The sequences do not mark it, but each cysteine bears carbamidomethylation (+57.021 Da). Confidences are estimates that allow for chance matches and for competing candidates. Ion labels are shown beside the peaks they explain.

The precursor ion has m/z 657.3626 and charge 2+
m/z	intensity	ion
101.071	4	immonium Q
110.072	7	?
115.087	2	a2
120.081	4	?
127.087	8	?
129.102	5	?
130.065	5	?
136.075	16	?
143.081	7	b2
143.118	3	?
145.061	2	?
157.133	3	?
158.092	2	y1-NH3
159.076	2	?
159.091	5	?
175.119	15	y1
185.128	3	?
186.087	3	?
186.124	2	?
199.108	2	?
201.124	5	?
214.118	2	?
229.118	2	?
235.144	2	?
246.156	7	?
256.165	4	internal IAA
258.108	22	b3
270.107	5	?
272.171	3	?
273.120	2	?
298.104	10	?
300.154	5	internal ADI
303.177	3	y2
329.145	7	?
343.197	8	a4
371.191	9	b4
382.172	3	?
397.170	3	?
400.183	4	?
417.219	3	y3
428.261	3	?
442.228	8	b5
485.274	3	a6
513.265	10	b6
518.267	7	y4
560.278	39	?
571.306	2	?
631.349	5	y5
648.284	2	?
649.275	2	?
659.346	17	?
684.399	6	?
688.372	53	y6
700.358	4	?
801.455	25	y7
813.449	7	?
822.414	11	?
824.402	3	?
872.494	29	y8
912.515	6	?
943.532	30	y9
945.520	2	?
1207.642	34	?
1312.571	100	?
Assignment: AADIAAIGITNQR
Conf.: 0.99
Modifications: none | Elemental formula: C55H96N18O19 | Precursor mass error: +0.6 ppm | Share of listed intensity explained: 41% | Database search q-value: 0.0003 | Protein match: Glycerol kinase 1 (glpK1, Q9HY41) | Protein's organism: Pseudomonas aeruginosa | Precursor neutral mass: 1312.711 Da | Order not shown by the fragments: none

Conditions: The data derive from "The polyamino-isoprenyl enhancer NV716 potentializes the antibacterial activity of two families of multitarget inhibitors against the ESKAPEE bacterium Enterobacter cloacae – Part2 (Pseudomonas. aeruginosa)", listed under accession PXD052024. Sample origin: Pseudomonas aeruginosa BWHPSA046. The sample: strain: PAO1; material: total cell lysate; extract: streptavidin enrichment of desthiobiotin-clicked proteins. Enzymatic digestion was performed using trypsin. The mass spectrometer was Q Exactive Plus. Processing: isotope clusters collapsed and converted to charge 1; other peaks left as measured.